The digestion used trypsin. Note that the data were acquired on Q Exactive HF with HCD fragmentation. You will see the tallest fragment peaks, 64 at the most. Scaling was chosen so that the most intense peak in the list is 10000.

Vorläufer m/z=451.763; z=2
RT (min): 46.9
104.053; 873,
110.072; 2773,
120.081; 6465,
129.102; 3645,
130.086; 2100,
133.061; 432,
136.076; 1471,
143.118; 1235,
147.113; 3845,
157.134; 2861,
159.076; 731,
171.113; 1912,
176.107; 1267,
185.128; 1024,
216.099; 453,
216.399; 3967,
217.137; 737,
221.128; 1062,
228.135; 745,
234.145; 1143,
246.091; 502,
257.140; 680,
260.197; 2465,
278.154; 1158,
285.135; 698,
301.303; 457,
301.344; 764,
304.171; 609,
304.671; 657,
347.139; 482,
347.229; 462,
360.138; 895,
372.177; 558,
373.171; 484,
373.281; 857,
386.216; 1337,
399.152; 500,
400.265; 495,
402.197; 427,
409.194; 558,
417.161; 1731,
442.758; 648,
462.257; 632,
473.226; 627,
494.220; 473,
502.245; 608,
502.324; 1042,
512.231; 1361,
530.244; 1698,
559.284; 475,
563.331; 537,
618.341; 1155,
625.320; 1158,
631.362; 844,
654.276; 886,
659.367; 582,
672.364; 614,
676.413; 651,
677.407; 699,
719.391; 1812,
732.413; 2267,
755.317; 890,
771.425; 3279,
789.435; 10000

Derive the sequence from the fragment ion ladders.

Precursor neutral mass is 901.511 Da (m/z 451.763, charge state 2+).

The y series is read from the C-terminus and starts from water plus a proton (19.018):
y1 147.113: +128.095 = K
y2 260.197: +113.084 = L/I
y3 373.281: +113.084 = L/I
y4 502.324: +129.043 = E
y5 631.362: +129.038 = E
y6 732.413: +101.051 = T
y7 789.435: +57.022 = G
Going from the last y ion to the whole peptide (MH+): 113.08 = L/I

The b-ion series, read from the N-terminus, with a start of 1.007 (one proton):
b2 171.113: +170.106 = perhaps A + V, or G + L/I (order unknown)
b(n) 530.244: +359.131 = an unresolved gap
MH+ minus water minus the last b ion: 354.26 = an unresolved gap

The matched sequence, IGTEEIIK, has a theoretical mass of 901.512 Da. The mass differences alone cannot distinguish L from I.

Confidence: 99%
Matched peaks: y1-H2O 129.102 | y1-NH3 130.086 | a2 143.118 | y1 147.113 | int. GT 159.076 | b2 171.113 | y2 260.197 | int. TEE 360.138 | int. EEI 372.177 | y3 373.281 | y7-H2O++ 386.216 | int. GTEE 417.161 | precursor-H2O++ 442.758 | int. TEEI 473.226 | y4 502.324 | b5-H2O 512.231 | b5 530.244 | b6-H2O 625.320 | y5 631.362 | y6 732.413 | y7-H2O 771.425 | y7 789.435